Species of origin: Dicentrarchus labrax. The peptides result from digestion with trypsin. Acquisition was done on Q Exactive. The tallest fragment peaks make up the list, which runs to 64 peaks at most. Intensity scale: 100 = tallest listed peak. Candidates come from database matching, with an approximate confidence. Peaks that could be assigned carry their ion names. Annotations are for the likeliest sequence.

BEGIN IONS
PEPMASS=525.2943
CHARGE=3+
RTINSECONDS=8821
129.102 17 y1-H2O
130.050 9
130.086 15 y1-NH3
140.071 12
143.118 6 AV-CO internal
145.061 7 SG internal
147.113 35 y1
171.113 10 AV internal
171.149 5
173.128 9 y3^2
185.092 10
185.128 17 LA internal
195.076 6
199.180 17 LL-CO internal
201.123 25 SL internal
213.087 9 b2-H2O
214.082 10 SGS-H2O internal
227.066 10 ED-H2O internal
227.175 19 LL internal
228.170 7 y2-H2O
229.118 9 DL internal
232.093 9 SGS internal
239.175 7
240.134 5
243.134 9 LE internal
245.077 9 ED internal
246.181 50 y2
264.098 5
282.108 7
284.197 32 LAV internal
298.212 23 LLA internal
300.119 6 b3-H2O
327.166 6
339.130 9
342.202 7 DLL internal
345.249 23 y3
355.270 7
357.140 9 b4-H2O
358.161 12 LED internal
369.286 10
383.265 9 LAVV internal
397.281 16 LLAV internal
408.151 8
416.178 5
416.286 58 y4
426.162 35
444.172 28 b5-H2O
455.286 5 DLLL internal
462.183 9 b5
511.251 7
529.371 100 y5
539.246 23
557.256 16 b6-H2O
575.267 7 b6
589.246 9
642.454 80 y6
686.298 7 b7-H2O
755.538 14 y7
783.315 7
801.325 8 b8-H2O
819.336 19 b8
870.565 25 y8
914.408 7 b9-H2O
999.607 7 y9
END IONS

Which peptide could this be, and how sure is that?
ETSGSLEDLLLAVVK, 99%

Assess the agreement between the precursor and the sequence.
The m/z should be 525.2943 in theory, so the error is 0.0 ppm.

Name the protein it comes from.
Annexin (anxa5b, A0A8C4I3G3), residues 224 to 238.